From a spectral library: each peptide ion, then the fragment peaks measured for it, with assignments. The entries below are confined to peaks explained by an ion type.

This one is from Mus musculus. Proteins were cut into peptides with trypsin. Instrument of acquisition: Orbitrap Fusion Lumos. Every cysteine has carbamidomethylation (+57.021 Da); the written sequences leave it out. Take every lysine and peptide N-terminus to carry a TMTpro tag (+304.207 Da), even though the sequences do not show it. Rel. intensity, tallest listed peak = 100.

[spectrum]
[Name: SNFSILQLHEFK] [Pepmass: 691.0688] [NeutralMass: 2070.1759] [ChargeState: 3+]
mass	intensity [%]	ion
101.071	15.9	Q immonium
110.072	100.0	H immonium
120.081	25.7	F immonium
239.114	9.0	int. HE-CO
242.150	10.2	int. LQ
249.099	5.4	int. HE-H2O
251.152	9.9	int. LH
267.109	16.4	int. HE
305.216	16.6	whole tag
380.198	5.5	int. LHE
392.249	8.2	b1
432.750	6.7	y4 2+
433.253	7.1	y4 2+ M+1
451.322	49.3	y1
506.292	27.1	b2
598.391	53.3	y2
625.371	10.1	a3
653.360	28.7	b3
712.398	7.8	a4
722.383	35.0	b4-H2O
727.434	40.5	y3
740.393	81.7	b4
825.484	15.4	a5
835.464	16.1	b5-H2O
853.477	65.1	b5
864.494	26.3	y4
966.565	29.8	b6
977.582	8.9	y5
1094.621	20.5	b7
1207.707	5.6	b8
Estimated probability: 99%

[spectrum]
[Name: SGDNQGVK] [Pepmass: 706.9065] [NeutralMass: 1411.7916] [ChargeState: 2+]
mass	intensity [%]	ion
243.110	5.5	int. NQ
300.133	4.8	int. NQG
305.216	41.5	whole tag
364.253	12.2	a1
392.248	34.0	b1
449.271	12.0	b2
451.323	100.0	y1
550.390	23.8	y2
564.299	79.6	b3
607.413	78.7	y3
650.349	7.7	a4
678.343	47.7	b4
698.399	10.7	precursor-NH3 2+
718.446	13.4	y4-NH3
735.477	18.7	y4
778.402	25.2	a5
806.399	52.8	b5
832.488	8.9	y5-NH3
849.516	42.1	y5
863.422	73.3	b6
934.494	35.7	a7
945.469	6.2	b7-NH3
962.485	51.4	b7
964.536	10.4	y6
1021.563	16.7	y7
Estimated probability: 99%

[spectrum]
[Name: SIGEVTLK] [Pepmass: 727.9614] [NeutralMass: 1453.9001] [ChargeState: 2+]
mass	intensity [%]	ion
305.216	37.1	whole tag
364.253	9.5	a1
387.188	4.9	int. GEVT
392.248	69.9	b1
451.322	89.3	y1
477.338	12.1	a2
487.324	5.0	b2-H2O
505.332	26.5	b2
562.352	22.6	b3
564.404	40.7	y2
663.401	22.1	a4
665.452	53.5	y3
691.397	100.0	b4
764.520	26.1	y4
790.464	52.2	b5
873.500	19.3	b6-H2O
891.513	43.3	b6
893.573	7.4	y5
950.587	24.8	y6
986.587	12.4	b7-H2O
1004.600	17.8	b7
1063.677	9.7	y7
Estimated probability: 99%